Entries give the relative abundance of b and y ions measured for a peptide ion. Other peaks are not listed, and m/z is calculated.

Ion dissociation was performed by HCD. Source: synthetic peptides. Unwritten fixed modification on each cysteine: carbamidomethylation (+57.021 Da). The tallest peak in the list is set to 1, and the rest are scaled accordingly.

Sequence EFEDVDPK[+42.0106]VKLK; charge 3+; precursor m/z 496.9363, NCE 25
147.113,0.030 [y1]
260.197,0.030 [y2]
277.118,0.050 [b2]
377.763,0.800 [y6(2+)]
388.292,0.030 [y3]
435.276,0.570 [y7(2+)]
484.811,0.350 [y8(2+)]
487.360,0.040 [y4]
542.324,1.000 [y9(2+)]
606.845,0.750 [y10(2+)]
657.466,0.010 [y5]
680.380,0.070 [y11(2+)]
735.283,0.010 [b6]
754.519,0.230 [y6]
869.545,0.110 [y7]

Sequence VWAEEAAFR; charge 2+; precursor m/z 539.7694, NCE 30
175.119,0.050 [y1]
286.155,0.310 [b2]
322.187,0.020 [y2]
357.192,0.050 [b3]
393.224,0.040 [y3]
464.262,0.100 [y4]
490.235,0.050 [y8(2+)]
593.304,0.140 [y5]
722.347,0.240 [y6]
793.384,1.000 [y7]
979.463,0.080 [y8]

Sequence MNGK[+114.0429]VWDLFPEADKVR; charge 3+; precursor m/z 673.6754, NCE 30
175.119,0.070 [y1]
246.091,0.040 [b2]
274.187,0.020 [y2]
303.112,0.020 [b3]
402.282,0.070 [y3]
407.725,0.480 [y7(2+)]
473.216,0.020 [b7(2+)]
481.259,0.090 [y8(2+)]
517.309,0.040 [y4]
537.801,0.020 [y9(2+)]
545.250,0.050 [b4]
588.346,0.100 [y5]
644.318,0.030 [b5]
688.354,0.070 [y11(2+)]
717.389,0.120 [y6]
737.888,0.050 [y12(2+)]
814.442,1.000 [y7]
858.957,0.030 [y13(2+)]
887.468,0.090 [y14(2+)]
944.489,0.060 [y15(2+)]
945.425,0.070 [b7]
961.510,0.110 [y8]
1058.509,0.090 [b8]
1189.621,0.030 [y10]
1205.577,0.030 [b9]
1375.700,0.020 [y11]

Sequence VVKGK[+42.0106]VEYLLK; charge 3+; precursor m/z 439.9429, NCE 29
147.113,0.430 [y1]
199.144,0.090 [b2]
260.197,0.290 [y2]
277.687,0.030 [b5(2+)]
333.197,0.160 [y5(2+)]
373.281,0.030 [y3]
536.344,0.170 [y4]
554.366,0.180 [b5]
560.342,1.000 [y9(2+)]
609.876,0.930 [y10(2+)]
665.387,0.200 [y5]
764.455,0.240 [y6]
782.477,0.040 [b7]
991.582,0.400 [y8]

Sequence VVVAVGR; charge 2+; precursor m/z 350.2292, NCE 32
175.119,0.170 [y1]
199.144,0.220 [b2]
232.140,0.050 [y2]
331.209,0.110 [y3]
402.246,0.390 [y4]
501.314,1.000 [y5]
600.383,0.150 [y6]

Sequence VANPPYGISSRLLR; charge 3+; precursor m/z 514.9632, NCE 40
171.113,0.240 [b2]
175.119,0.530 [y1]
285.156,0.060 [b3]
288.203,0.050 [y2]
401.287,0.030 [y3]
422.772,0.020 [y7(2+)]
451.283,0.150 [y8(2+)]
532.814,0.280 [y9(2+)]
581.341,1.000 [y10(2+)]
629.867,0.600 [y11(2+)]
686.888,0.090 [y12(2+)]
731.452,0.020 [y6]
812.430,0.010 [b8]
901.558,0.030 [y8]
1064.621,0.020 [y9]
1161.674,0.040 [y10]

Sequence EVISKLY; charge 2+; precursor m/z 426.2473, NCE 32
182.081,0.310 [y1]
229.118,0.170 [b2]
295.165,0.250 [y2]
312.192,0.120 [y5(2+)]
423.260,0.300 [y3]
510.292,1.000 [y4]
623.376,0.260 [y5]

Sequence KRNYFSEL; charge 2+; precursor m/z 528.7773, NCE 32
132.102,0.646 [y1]
261.145,0.071 [y2]
285.203,0.101 [b2]
348.177,0.131 [y3]
355.193,0.162 [b5(2+)]
398.709,0.313 [b6(2+)]
463.230,0.626 [b7(2+)]
562.310,0.323 [b4]
709.378,1.000 [b5]
796.410,0.606 [b6]
925.453,0.838 [b7]
928.452,0.091 [y7]

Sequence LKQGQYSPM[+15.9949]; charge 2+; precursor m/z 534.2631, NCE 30
166.053,0.100 [y1]
242.186,0.090 [b2]
263.106,1.000 [y2]
350.138,0.170 [y3]
370.245,0.040 [b3]
513.201,0.010 [y4]
555.325,0.030 [b5]
718.388,0.040 [b6]
805.420,0.160 [b7]
826.340,0.030 [y7]
954.435,0.030 [y8]

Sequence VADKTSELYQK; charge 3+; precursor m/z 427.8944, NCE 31
147.113,0.780 [y1]
171.113,0.290 [b2]
258.145,0.420 [b5(2+)]
275.171,0.290 [y2]
286.140,0.040 [b3]
414.235,0.040 [b4]
438.235,0.530 [y3]
498.772,0.540 [y8(2+)]
551.319,0.370 [y4]
556.285,0.470 [y9(2+)]
591.804,1.000 [y10(2+)]
680.361,0.140 [y5]
731.357,0.070 [b7]
767.393,0.610 [y6]
868.441,0.890 [y7]
996.536,0.060 [y8]

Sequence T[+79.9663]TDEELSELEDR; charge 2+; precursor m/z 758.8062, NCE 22
175.119,0.100 [y1]
283.069,0.120 [b2]
290.146,0.120 [y2]
398.096,0.050 [b3]
419.188,0.210 [y3]
527.138,0.140 [b4]
532.273,0.280 [y4]
656.181,0.210 [b5]
661.315,0.300 [y5]
748.347,1.000 [y6]
769.265,0.200 [b6]
861.431,0.510 [y7]
985.340,0.050 [b8]
990.474,0.270 [y8]
1119.516,0.120 [y9]
1234.543,0.170 [y10]

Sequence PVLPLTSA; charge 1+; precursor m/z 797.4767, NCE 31
197.128,0.440 [b2]
278.135,0.230 [y3]
310.213,0.300 [b3]
407.265,0.130 [b4]
488.271,1.000 [y5]
520.349,0.070 [b5]
601.356,0.210 [y6]
621.397,0.050 [b6]

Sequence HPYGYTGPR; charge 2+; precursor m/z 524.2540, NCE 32
175.119,0.030 [y1]
235.119,0.560 [b2]
272.172,0.010 [y2]
329.193,0.030 [y3]
398.182,0.020 [b3]
430.241,0.050 [y4]
455.725,0.490 [y8(2+)]
593.304,0.040 [y5]
650.326,0.670 [y6]
776.336,0.010 [b7]
813.389,0.760 [y7]
873.389,0.010 [b8]
910.442,1.000 [y8]

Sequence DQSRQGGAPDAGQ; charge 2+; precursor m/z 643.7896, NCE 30
147.076,0.360 [y1]
204.098,0.340 [y2]
244.093,0.060 [b2]
275.135,0.120 [y3]
487.215,0.860 [y5]
506.726,0.060 [b10(2+)]
542.244,0.080 [b11(2+)]
558.252,0.050 [y6]
570.755,0.050 [b12(2+)]
615.273,0.060 [y7]
729.327,0.090 [b7]
800.353,1.000 [y9]
1012.444,0.380 [b10]
1043.486,0.140 [y11]
1083.481,0.330 [b11]
1140.503,0.280 [b12]